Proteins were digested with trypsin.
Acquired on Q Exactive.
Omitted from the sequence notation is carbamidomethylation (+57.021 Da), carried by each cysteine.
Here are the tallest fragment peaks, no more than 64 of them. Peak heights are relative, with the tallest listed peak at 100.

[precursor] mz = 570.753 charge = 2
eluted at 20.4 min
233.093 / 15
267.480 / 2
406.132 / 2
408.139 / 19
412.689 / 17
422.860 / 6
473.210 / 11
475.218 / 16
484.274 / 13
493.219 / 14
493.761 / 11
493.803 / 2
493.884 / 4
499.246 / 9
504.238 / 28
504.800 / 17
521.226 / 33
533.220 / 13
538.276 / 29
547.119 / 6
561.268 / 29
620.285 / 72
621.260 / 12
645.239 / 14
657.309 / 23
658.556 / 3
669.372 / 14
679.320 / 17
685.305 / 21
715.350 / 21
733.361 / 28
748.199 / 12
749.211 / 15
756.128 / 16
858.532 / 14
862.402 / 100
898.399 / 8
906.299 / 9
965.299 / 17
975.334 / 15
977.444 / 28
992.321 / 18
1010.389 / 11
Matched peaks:
y5: 620.285
y6 +I: 733.361
y7 +E: 862.402
y8 +D: 977.444
b3 +YDE: 408.139
b4 +I: 521.226
y6-H2O: 715.350
Peptide: YDEIANEMR
Confidence: 0.95
Close rivals: none
Modifications: none; Explained intensity: 38%; Backbone bonds with an ion: 4 of 8; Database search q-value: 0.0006